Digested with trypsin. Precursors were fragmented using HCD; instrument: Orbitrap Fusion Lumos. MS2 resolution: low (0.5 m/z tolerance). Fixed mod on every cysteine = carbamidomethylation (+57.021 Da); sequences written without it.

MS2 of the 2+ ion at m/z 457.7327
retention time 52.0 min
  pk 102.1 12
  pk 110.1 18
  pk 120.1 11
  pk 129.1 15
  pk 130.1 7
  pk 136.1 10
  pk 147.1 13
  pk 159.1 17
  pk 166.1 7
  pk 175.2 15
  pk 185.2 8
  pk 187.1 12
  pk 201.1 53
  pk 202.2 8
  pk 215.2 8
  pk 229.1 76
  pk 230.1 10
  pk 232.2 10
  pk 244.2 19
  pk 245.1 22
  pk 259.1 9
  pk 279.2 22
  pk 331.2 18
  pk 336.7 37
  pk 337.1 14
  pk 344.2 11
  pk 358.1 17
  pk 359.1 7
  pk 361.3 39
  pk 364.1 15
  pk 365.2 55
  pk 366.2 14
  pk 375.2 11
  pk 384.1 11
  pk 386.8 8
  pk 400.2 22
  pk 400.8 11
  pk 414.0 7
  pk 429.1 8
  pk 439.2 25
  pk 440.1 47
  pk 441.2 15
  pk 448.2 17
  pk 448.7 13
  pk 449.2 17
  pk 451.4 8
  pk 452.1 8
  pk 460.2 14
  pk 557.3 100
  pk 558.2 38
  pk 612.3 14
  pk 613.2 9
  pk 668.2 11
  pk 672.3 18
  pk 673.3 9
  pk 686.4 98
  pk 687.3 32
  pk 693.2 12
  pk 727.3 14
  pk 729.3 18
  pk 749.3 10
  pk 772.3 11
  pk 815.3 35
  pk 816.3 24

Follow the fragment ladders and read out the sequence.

The neutral mass of the precursor (m/z 457.7327, 2+) is 913.451 Da.

Start at 19.018 (water plus a proton) and follow the y series from the C-terminus:
y1 175.2: +156.2 = R
y(n) 331.2: +156.0 = a gap (could be R, or G + V, in either order)
y(n) 460.2: +129.0 = E
y(n) 557.3: +97.1 = P
y(n) 686.4: +129.1 = E
y(n) 815.3: +128.9 = E
Remainder from the last y ion to MH+: 99.2 = V

Reading the b ions from the N-terminus, with a proton (1.007) as the start:
b2 229.1: +228.1 = a gap (could be D + L/I, or E + V, or M + P, or N + N, in either order)
b3 358.1: +129.0 = E

Result: VEEPE{156.0}R, incomplete where a mass is shown.

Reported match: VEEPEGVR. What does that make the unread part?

156.0: GV, 156.090 by calculation
The peptide's calculated mass is 913.451 Da.

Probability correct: 0.98
Matched peaks: y1 175.2 | y3 331.2 | y4 460.2 | y5 557.3 | y5^2 279.2 | y6 686.4 | y7 815.3 | b2 229.1 | b3 358.1 | a2 201.1 | precursor-H2O^2 448.7 | y5 13C 558.2 | y6 13C 687.3